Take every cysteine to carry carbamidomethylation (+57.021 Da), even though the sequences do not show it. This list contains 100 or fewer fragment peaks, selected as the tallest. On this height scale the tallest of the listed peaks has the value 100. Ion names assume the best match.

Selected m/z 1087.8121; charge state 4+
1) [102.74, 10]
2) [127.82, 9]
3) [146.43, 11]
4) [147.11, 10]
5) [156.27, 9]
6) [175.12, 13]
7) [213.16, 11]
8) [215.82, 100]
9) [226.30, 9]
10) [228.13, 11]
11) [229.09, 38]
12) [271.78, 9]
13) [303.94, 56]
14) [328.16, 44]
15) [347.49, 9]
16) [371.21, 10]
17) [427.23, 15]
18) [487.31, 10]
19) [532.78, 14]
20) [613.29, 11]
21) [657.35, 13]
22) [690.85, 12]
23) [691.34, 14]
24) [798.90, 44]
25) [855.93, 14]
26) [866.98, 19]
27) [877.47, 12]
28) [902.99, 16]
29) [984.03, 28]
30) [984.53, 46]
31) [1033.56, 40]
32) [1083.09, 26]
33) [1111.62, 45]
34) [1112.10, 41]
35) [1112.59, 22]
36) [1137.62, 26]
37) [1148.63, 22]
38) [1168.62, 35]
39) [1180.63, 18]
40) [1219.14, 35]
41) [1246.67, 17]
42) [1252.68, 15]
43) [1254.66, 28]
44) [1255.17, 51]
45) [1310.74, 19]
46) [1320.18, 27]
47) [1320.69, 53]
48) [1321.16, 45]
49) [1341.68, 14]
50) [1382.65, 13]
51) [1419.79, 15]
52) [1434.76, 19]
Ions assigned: 175.12 -> y1 +R; 532.78 -> y9++; 866.98 -> y15++; 984.03 -> y17++ +YA; 1033.56 -> y18++ +V; 1083.09 -> y19++ +V; 1111.62 -> y20++ +G; 1168.62 -> y21++ +N; 1219.14 -> y22++ +T; 1254.66 -> y23++ +A; 1320.18 -> y24++ +M; 229.09 -> b2 +NN; 328.16 -> b3 +V; 427.23 -> b4 +V; 984.53 -> b9; 1180.63 -> b11 +PV; 690.85 -> b13++ +AE; 798.90 -> b15++ +TD; 213.16 -> int(VL); 228.13 -> int(IN); 1255.17 -> y23++ 13C; 1320.69 -> y24++ 13C
ID: NNVVSVNKEPVAETDIMATNGVVYAINTVLQPPANRPQER, probability 0.90
Modified residues: none; Elemental formula: C187H307N55O62S; Calculated mass: 4347.2281 Da; Explained intensity: 52%; Bond coverage: 18 of 39; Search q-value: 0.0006; Species: Mus musculus; Neutral mass: 4347.219 Da

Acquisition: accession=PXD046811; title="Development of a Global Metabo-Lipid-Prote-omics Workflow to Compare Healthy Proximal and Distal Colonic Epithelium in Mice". This sample is of Mus musculus origin. Experimental condition: genotype: wild type; health: healthy. Peptides were generated by digestion with trypsin. The measurements used Q Exactive HF-X as the mass spectrometer and HCD for fragmentation.